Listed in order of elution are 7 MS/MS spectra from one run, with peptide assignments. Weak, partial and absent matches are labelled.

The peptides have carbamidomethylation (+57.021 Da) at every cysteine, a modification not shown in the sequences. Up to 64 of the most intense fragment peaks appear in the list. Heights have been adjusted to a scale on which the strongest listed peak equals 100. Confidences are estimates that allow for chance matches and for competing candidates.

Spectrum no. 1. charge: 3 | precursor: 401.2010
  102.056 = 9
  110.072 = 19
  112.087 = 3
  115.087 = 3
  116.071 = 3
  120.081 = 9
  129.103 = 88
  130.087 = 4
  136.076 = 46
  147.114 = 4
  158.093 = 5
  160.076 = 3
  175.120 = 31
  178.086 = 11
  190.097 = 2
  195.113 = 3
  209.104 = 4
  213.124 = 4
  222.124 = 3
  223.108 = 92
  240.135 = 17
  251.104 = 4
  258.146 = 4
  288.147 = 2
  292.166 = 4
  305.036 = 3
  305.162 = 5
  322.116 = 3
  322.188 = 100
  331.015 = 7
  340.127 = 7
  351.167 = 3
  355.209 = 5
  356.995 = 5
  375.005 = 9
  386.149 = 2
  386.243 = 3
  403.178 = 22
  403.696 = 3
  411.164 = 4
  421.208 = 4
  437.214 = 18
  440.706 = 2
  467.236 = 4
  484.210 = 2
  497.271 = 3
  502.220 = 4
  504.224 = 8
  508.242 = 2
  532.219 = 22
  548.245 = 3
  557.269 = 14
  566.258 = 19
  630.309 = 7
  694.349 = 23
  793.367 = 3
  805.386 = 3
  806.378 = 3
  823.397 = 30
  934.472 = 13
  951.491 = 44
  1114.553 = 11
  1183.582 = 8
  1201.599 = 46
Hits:
* SYKEKEDFR, probability 99%
Chemical formula: C53H80N14O18
Mass error: +3.0 ppm
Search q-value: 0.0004
Residues whose order the peaks leave open: none
Peak assignments:
  102.056 = 9 <E immonium>
  110.072 = 19 <?>
  112.087 = 3 <R-NH3 immonium>
  115.087 = 3 <?>
  116.071 = 3 <?>
  120.081 = 9 <F immonium>
  129.103 = 88 <?>
  130.087 = 4 <?>
  136.076 = 46 <Y immonium>
  147.114 = 4 <?>
  158.093 = 5 <y1-NH3>
  160.076 = 3 <?>
  175.120 = 31 <y1>
  178.086 = 11 <?>
  190.097 = 2 <?>
  195.113 = 3 <?>
  209.104 = 4 <?>
  213.124 = 4 <?>
  222.124 = 3 <?>
  223.108 = 92 <a2>
  240.135 = 17 <int KE-H2O>
  251.104 = 4 <b2>
  258.146 = 4 <int KE>
  288.147 = 2 <?>
  292.166 = 4 <int YK>
  305.036 = 3 <?>
  305.162 = 5 <y2-NH3>
  322.116 = 3 <?>
  322.188 = 100 <y2>
  331.015 = 7 <?>
  340.127 = 7 <?>
  351.167 = 3 <?>
  355.209 = 5 <?>
  356.995 = 5 <?>
  375.005 = 9 <?>
  386.149 = 2 <?>
  386.243 = 3 <int KEK>
  403.178 = 22 <?>
  403.696 = 3 <?>
  411.164 = 4 <?>
  421.208 = 4 <int YKE>
  437.214 = 18 <y3>
  440.706 = 2 <b7++>
  467.236 = 4 <?>
  484.210 = 2 <?>
  497.271 = 3 <?>
  502.220 = 4 <?>
  504.224 = 8 <?>
  508.242 = 2 <b4>
  532.219 = 22 <?>
  548.245 = 3 <y4-H2O>
  557.269 = 14 <?>
  566.258 = 19 <y4>
  630.309 = 7 <?>
  694.349 = 23 <y5>
  793.367 = 3 <?>
  805.386 = 3 <y6-H2O>
  806.378 = 3 <?>
  823.397 = 30 <y6>
  934.472 = 13 <y7-NH3>
  951.491 = 44 <y7>
  1114.553 = 11 <y8>
  1183.582 = 8 <?>
  1201.599 = 46 <?>

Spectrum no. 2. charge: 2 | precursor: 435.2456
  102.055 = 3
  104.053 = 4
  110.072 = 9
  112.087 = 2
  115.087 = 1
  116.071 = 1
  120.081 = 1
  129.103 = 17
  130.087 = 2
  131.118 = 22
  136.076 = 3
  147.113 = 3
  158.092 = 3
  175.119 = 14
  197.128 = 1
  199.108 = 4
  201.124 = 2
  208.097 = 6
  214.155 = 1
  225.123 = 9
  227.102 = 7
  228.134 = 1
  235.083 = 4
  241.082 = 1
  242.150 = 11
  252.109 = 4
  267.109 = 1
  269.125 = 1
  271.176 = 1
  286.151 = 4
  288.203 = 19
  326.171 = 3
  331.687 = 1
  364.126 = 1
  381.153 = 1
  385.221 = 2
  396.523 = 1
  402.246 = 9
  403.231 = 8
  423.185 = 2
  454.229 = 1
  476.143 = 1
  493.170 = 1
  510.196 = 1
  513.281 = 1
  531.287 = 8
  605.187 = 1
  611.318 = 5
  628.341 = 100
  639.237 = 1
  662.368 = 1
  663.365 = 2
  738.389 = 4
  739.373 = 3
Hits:
* LQPEVQR, probability 70%
* none of these, probability 30%
Peak assignments:
  102.055 = 3 <E immonium>
  104.053 = 4 <?>
  110.072 = 9 <?>
  112.087 = 2 <R-NH3 immonium>
  115.087 = 1 <?>
  116.071 = 1 <?>
  120.081 = 1 <?>
  129.103 = 17 <?>
  130.087 = 2 <?>
  131.118 = 22 <?>
  136.076 = 3 <?>
  147.113 = 3 <?>
  158.092 = 3 <y1-NH3>
  175.119 = 14 <y1>
  197.128 = 1 <?>
  199.108 = 4 <int PE-CO>
  201.124 = 2 <?>
  208.097 = 6 <?>
  214.155 = 1 <a2>
  225.123 = 9 <b2-NH3>
  227.102 = 7 <int PE>
  228.134 = 1 <int VQ>
  235.083 = 4 <?>
  241.082 = 1 <?>
  242.150 = 11 <b2>
  252.109 = 4 <?>
  267.109 = 1 <?>
  269.125 = 1 <?>
  271.176 = 1 <?>
  286.151 = 4 <y2-NH3>
  288.203 = 19 <?>
  326.171 = 3 <int PEV>
  331.687 = 1 <?>
  364.126 = 1 <?>
  381.153 = 1 <?>
  385.221 = 2 <y3-NH3>
  396.523 = 1 <?>
  402.246 = 9 <y3>
  403.231 = 8 <?>
  423.185 = 2 <?>
  454.229 = 1 <int QPEV>
  476.143 = 1 <?>
  493.170 = 1 <?>
  510.196 = 1 <?>
  513.281 = 1 <y4-H2O>
  531.287 = 8 <y4>
  605.187 = 1 <?>
  611.318 = 5 <y5-NH3>
  628.341 = 100 <y5>
  639.237 = 1 <?>
  662.368 = 1 <?>
  663.365 = 2 <?>
  738.389 = 4 <y6-H2O>
  739.373 = 3 <y6-NH3>
Apparently also in the isolation window: NHEEEMKDLR (3+, m/z 434.20): 252.109 b2; 288.203 y2; 381.153 b3; 403.231 y3; 510.196 b4; 639.237 b5; 662.368 y5

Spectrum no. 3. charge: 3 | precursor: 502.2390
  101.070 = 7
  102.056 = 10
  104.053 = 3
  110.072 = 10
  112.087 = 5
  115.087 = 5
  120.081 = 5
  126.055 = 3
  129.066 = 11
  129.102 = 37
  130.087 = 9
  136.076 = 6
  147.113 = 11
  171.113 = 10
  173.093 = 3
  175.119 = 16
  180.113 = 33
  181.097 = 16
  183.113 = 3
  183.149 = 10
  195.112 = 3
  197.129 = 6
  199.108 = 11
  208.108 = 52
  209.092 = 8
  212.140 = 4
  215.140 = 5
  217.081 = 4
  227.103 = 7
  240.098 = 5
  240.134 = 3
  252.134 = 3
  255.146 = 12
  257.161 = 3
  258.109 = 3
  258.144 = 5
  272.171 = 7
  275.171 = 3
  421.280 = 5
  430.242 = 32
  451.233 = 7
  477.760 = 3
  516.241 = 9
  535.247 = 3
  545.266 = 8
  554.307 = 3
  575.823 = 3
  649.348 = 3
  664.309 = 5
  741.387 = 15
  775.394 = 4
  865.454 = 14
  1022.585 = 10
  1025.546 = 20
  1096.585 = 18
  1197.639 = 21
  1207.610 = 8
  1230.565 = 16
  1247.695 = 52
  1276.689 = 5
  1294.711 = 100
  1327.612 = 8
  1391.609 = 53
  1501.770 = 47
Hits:
* IPPEEM(ox)KEMEQK, probability 70%
* IPPEEMKEM(ox)EQK, probability 15%
Peak assignments under the best match:
  101.070 = 7 <Q immonium>
  102.056 = 10 <E immonium>
  104.053 = 3 <M immonium>
  110.072 = 10 <?>
  112.087 = 5 <?>
  115.087 = 5 <?>
  120.081 = 5 <?>
  126.055 = 3 <?>
  129.066 = 11 <?>
  129.102 = 37 <y1-H2O>
  130.087 = 9 <y1-NH3>
  136.076 = 6 <?>
  147.113 = 11 <y1>
  171.113 = 10 <?>
  173.093 = 3 <?>
  175.119 = 16 <?>
  180.113 = 33 <?>
  181.097 = 16 <?>
  183.113 = 3 <?>
  183.149 = 10 <a2>
  195.112 = 3 <?>
  197.129 = 6 <?>
  199.108 = 11 <?>
  208.108 = 52 <?>
  209.092 = 8 <?>
  212.140 = 4 <?>
  215.140 = 5 <?>
  217.081 = 4 <?>
  227.103 = 7 <?>
  240.098 = 5 <?>
  240.134 = 3 <?>
  252.134 = 3 <?>
  255.146 = 12 <?>
  257.161 = 3 <y2-H2O>
  258.109 = 3 <?>
  258.144 = 5 <y2-NH3>
  272.171 = 7 <?>
  275.171 = 3 <y2>
  421.280 = 5 <?>
  430.242 = 32 <?>
  451.233 = 7 <?>
  477.760 = 3 <?>
  516.241 = 9 <?>
  535.247 = 3 <y4>
  545.266 = 8 <?>
  554.307 = 3 <?>
  575.823 = 3 <?>
  649.348 = 3 <?>
  664.309 = 5 <y5>
  741.387 = 15 <?>
  775.394 = 4 <?>
  865.454 = 14 <?>
  1022.585 = 10 <?>
  1025.546 = 20 <?>
  1096.585 = 18 <?>
  1197.639 = 21 <?>
  1207.610 = 8 <?>
  1230.565 = 16 <y10-CH4SO>
  1247.695 = 52 <?>
  1276.689 = 5 <?>
  1294.711 = 100 <?>
  1327.612 = 8 <y11-CH4SO>
  1391.609 = 53 <y11>
  1501.770 = 47 <?>

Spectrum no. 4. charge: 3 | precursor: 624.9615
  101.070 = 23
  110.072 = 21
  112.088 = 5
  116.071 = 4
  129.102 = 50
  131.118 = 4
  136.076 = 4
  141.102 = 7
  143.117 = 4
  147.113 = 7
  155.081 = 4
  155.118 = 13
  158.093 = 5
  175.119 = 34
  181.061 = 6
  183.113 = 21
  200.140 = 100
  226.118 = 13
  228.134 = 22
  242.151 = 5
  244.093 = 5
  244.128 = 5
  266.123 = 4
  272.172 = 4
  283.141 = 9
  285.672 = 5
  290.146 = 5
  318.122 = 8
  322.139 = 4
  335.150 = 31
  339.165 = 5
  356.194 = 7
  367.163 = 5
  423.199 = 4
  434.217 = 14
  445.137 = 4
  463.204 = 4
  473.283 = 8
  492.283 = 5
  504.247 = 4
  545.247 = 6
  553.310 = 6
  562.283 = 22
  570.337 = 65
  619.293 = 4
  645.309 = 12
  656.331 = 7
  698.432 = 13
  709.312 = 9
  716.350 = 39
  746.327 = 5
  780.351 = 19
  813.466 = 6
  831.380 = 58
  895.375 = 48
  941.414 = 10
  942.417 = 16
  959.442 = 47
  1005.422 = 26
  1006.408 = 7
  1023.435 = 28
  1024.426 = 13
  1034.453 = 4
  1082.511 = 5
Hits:
* NM(ox)HQM(ox)TDGLDKPGQIR, probability 90%
Chemical formula: C75H125N25O27S2
Mass error: +0.5 ppm
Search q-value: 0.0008
Residues whose order the peaks leave open: N1-D7, G8-L9, G13-I15
Peak assignments:
  101.070 = 23 <Q immonium>
  110.072 = 21 <H immonium>
  112.088 = 5 <R-NH3 immonium>
  116.071 = 4 <?>
  129.102 = 50 <?>
  131.118 = 4 <?>
  136.076 = 4 <?>
  141.102 = 7 <?>
  143.117 = 4 <?>
  147.113 = 7 <?>
  155.081 = 4 <?>
  155.118 = 13 <?>
  158.093 = 5 <y1-NH3>
  175.119 = 34 <y1>
  181.061 = 6 <?>
  183.113 = 21 <?>
  200.140 = 100 <?>
  226.118 = 13 <?>
  228.134 = 22 <?>
  242.151 = 5 <?>
  244.093 = 5 <?>
  244.128 = 5 <?>
  266.123 = 4 <?>
  272.172 = 4 <?>
  283.141 = 9 <?>
  285.672 = 5 <y5++>
  290.146 = 5 <?>
  318.122 = 8 <?>
  322.139 = 4 <?>
  335.150 = 31 <?>
  339.165 = 5 <?>
  356.194 = 7 <?>
  367.163 = 5 <?>
  423.199 = 4 <?>
  434.217 = 14 <?>
  445.137 = 4 <?>
  463.204 = 4 <b4-CH4SO>
  473.283 = 8 <y4>
  492.283 = 5 <y9++>
  504.247 = 4 <?>
  545.247 = 6 <?>
  553.310 = 6 <y5-NH3>
  562.283 = 22 <?>
  570.337 = 65 <y5>
  619.293 = 4 <?>
  645.309 = 12 <?>
  656.331 = 7 <?>
  698.432 = 13 <y6>
  709.312 = 9 <?>
  716.350 = 39 <?>
  746.327 = 5 <?>
  780.351 = 19 <?>
  813.466 = 6 <y7>
  831.380 = 58 <?>
  895.375 = 48 <?>
  941.414 = 10 <?>
  942.417 = 16 <?>
  959.442 = 47 <?>
  1005.422 = 26 <?>
  1006.408 = 7 <?>
  1023.435 = 28 <?>
  1024.426 = 13 <?>
  1034.453 = 4 <?>
  1082.511 = 5 <?>
Apparently also in the isolation window: NLQDAM(ox)QVCR (2+, m/z 625.78): 228.134 b2; 335.150 y2; 356.194 b3; 434.217 y3; 709.312 y5; 780.351 y6; 895.375 y7; 1023.435 y8

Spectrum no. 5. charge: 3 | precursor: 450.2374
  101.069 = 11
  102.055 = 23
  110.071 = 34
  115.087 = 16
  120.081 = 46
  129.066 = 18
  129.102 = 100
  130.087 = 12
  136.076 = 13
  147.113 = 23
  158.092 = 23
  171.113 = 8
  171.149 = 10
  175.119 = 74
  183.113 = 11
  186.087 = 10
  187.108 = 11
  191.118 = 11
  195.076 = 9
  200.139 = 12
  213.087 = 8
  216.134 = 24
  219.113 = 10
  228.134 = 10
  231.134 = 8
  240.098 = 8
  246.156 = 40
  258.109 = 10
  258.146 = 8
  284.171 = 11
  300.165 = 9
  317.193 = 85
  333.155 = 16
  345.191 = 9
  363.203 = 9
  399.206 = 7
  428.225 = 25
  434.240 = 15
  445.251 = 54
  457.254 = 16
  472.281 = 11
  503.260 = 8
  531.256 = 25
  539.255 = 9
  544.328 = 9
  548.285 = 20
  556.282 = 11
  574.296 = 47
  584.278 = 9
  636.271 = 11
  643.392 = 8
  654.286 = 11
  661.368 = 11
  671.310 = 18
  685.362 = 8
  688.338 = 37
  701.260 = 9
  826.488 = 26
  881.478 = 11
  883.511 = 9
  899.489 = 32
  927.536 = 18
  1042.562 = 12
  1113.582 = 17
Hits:
* SKFANLNEQAAR, probability 99%
Chemical formula: C57H93N19O19
Mass error: +0.6 ppm
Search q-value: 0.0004
Residues whose order the peaks leave open: S1-K2
Peak assignments:
  101.069 = 11 <?>
  102.055 = 23 <E immonium>
  110.071 = 34 <?>
  115.087 = 16 <?>
  120.081 = 46 <F immonium>
  129.066 = 18 <?>
  129.102 = 100 <?>
  130.087 = 12 <?>
  136.076 = 13 <?>
  147.113 = 23 <?>
  158.092 = 23 <y1-NH3>
  171.113 = 8 <?>
  171.149 = 10 <?>
  175.119 = 74 <y1>
  183.113 = 11 <?>
  186.087 = 10 <int AN>
  187.108 = 11 <?>
  191.118 = 11 <int FA-CO>
  195.076 = 9 <?>
  200.139 = 12 <int NL-CO>
  213.087 = 8 <?>
  216.134 = 24 <b2>
  219.113 = 10 <int FA>
  228.134 = 10 <int NL>
  231.134 = 8 <?>
  240.098 = 8 <int EQ-H2O>
  246.156 = 40 <y2>
  258.109 = 10 <int EQ>
  258.146 = 8 <?>
  284.171 = 11 <?>
  300.165 = 9 <y3-NH3>
  317.193 = 85 <y3>
  333.155 = 16 <int FAN>
  345.191 = 9 <b3-H2O>
  363.203 = 9 <b3>
  399.206 = 7 <?>
  428.225 = 25 <y4-NH3>
  434.240 = 15 <b4>
  445.251 = 54 <y4>
  457.254 = 16 <?>
  472.281 = 11 <?>
  503.260 = 8 <?>
  531.256 = 25 <b5-NH3>
  539.255 = 9 <?>
  544.328 = 9 <?>
  548.285 = 20 <b5>
  556.282 = 11 <y5-H2O>
  574.296 = 47 <y5>
  584.278 = 9 <?>
  636.271 = 11 <?>
  643.392 = 8 <?>
  654.286 = 11 <?>
  661.368 = 11 <b6>
  671.310 = 18 <y6-NH3>
  685.362 = 8 <?>
  688.338 = 37 <y6>
  701.260 = 9 <?>
  826.488 = 26 <?>
  881.478 = 11 <?>
  883.511 = 9 <?>
  899.489 = 32 <?>
  927.536 = 18 <?>
  1042.562 = 12 <?>
  1113.582 = 17 <?>

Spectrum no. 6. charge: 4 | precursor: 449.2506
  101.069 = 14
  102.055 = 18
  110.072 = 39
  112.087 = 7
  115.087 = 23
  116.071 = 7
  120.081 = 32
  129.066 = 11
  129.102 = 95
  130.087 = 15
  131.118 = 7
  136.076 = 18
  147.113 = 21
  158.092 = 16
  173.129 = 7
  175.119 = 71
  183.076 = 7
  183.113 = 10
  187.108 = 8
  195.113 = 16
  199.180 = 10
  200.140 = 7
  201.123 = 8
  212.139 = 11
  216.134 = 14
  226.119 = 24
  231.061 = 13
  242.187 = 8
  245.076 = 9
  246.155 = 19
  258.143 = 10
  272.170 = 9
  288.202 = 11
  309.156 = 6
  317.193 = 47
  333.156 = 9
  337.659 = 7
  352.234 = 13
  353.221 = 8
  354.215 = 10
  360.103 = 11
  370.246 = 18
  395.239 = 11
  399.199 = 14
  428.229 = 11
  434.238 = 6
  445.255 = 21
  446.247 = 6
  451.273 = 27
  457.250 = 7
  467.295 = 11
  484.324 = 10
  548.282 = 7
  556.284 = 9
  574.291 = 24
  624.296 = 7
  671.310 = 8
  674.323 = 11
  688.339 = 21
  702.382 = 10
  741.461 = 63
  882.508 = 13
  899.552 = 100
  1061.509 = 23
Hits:
* KLQPQDDEVPQKLQK, probability 90%
Chemical formula: C78H132N22O26
Mass error: +2.8 ppm
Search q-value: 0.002
Residues whose order the peaks leave open: K1-L2, Q5-V9, P10-Q14
Peak assignments:
  101.069 = 14 <?>
  102.055 = 18 <E immonium>
  110.072 = 39 <?>
  112.087 = 7 <?>
  115.087 = 23 <?>
  116.071 = 7 <?>
  120.081 = 32 <?>
  129.066 = 11 <?>
  129.102 = 95 <y1-H2O>
  130.087 = 15 <y1-NH3>
  131.118 = 7 <?>
  136.076 = 18 <?>
  147.113 = 21 <y1>
  158.092 = 16 <?>
  173.129 = 7 <?>
  175.119 = 71 <?>
  183.076 = 7 <?>
  183.113 = 10 <?>
  187.108 = 8 <?>
  195.113 = 16 <?>
  199.180 = 10 <?>
  200.140 = 7 <?>
  201.123 = 8 <?>
  212.139 = 11 <?>
  216.134 = 14 <?>
  226.119 = 24 <?>
  231.061 = 13 <?>
  242.187 = 8 <b2>
  245.076 = 9 <?>
  246.155 = 19 <?>
  258.143 = 10 <y2-NH3>
  272.170 = 9 <?>
  288.202 = 11 <?>
  309.156 = 6 <?>
  317.193 = 47 <?>
  333.156 = 9 <?>
  337.659 = 7 <?>
  352.234 = 13 <b3-H2O>
  353.221 = 8 <b3-NH3>
  354.215 = 10 <?>
  360.103 = 11 <?>
  370.246 = 18 <b3>
  395.239 = 11 <?>
  399.199 = 14 <?>
  428.229 = 11 <?>
  434.238 = 6 <?>
  445.255 = 21 <?>
  446.247 = 6 <?>
  451.273 = 27 <?>
  457.250 = 7 <?>
  467.295 = 11 <b4>
  484.324 = 10 <?>
  548.282 = 7 <?>
  556.284 = 9 <?>
  574.291 = 24 <?>
  624.296 = 7 <?>
  671.310 = 8 <?>
  674.323 = 11 <?>
  688.339 = 21 <?>
  702.382 = 10 <?>
  741.461 = 63 <y6>
  882.508 = 13 <?>
  899.552 = 100 <?>
  1061.509 = 23 <?>
Apparently also in the isolation window: SKFANLNEQAAR (3+, m/z 450.24): 175.119 y1; 216.134 b2; 246.155 y2; 317.193 y3; 434.238 b4; 445.255 y4; 548.282 b5; 574.291 y5; 688.339 y6

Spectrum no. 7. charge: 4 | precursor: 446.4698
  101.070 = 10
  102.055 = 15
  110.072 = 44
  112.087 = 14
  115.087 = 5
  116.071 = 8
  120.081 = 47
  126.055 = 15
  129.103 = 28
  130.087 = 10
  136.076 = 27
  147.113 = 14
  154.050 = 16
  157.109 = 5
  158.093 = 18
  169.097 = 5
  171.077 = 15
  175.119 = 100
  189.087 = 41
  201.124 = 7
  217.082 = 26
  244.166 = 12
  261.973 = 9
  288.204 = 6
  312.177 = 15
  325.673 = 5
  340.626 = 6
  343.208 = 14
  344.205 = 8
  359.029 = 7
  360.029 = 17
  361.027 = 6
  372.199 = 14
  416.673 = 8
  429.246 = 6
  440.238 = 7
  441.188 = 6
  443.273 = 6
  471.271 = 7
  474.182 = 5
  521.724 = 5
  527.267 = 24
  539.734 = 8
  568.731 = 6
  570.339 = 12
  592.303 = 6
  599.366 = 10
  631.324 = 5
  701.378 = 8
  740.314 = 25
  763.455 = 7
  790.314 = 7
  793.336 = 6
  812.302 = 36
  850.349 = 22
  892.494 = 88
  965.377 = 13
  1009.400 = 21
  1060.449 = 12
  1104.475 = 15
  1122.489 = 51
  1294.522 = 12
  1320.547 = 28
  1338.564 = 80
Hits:
* RGGTVETEDHMGGIPAR, probability 90%
Chemical formula: C72H119N25O26S
Mass error: +1.2 ppm
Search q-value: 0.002
Residues whose order the peaks leave open: R1-T4, E6-H10, G12-I14, P15-A16
Peak assignments:
  101.070 = 10 <?>
  102.055 = 15 <E immonium>
  110.072 = 44 <H immonium>
  112.087 = 14 <R-NH3 immonium>
  115.087 = 5 <?>
  116.071 = 8 <?>
  120.081 = 47 <?>
  126.055 = 15 <?>
  129.103 = 28 <?>
  130.087 = 10 <?>
  136.076 = 27 <?>
  147.113 = 14 <?>
  154.050 = 16 <?>
  157.109 = 5 <y1-H2O>
  158.093 = 18 <y1-NH3>
  169.097 = 5 <?>
  171.077 = 15 <?>
  175.119 = 100 <y1>
  189.087 = 41 <?>
  201.124 = 7 <?>
  217.082 = 26 <?>
  244.166 = 12 <?>
  261.973 = 9 <?>
  288.204 = 6 <?>
  312.177 = 15 <?>
  325.673 = 5 <?>
  340.626 = 6 <?>
  343.208 = 14 <y3>
  344.205 = 8 <a4>
  359.029 = 7 <?>
  360.029 = 17 <?>
  361.027 = 6 <?>
  372.199 = 14 <b4>
  416.673 = 8 <?>
  429.246 = 6 <?>
  440.238 = 7 <?>
  441.188 = 6 <?>
  443.273 = 6 <a5>
  471.271 = 7 <b5>
  474.182 = 5 <?>
  521.724 = 5 <?>
  527.267 = 24 <?>
  539.734 = 8 <?>
  568.731 = 6 <?>
  570.339 = 12 <y6>
  592.303 = 6 <?>
  599.366 = 10 <?>
  631.324 = 5 <?>
  701.378 = 8 <y7>
  740.314 = 25 <?>
  763.455 = 7 <?>
  790.314 = 7 <?>
  793.336 = 6 <?>
  812.302 = 36 <?>
  850.349 = 22 <?>
  892.494 = 88 <?>
  965.377 = 13 <?>
  1009.400 = 21 <?>
  1060.449 = 12 <?>
  1104.475 = 15 <?>
  1122.489 = 51 <?>
  1294.522 = 12 <?>
  1320.547 = 28 <?>
  1338.564 = 80 <?>

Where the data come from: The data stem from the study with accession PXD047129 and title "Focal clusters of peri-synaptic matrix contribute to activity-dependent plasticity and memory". Sample source (organism): Mus musculus. Digestion of the proteins employed trypsin. Tandem mass spectra were obtained on Q Exactive HF.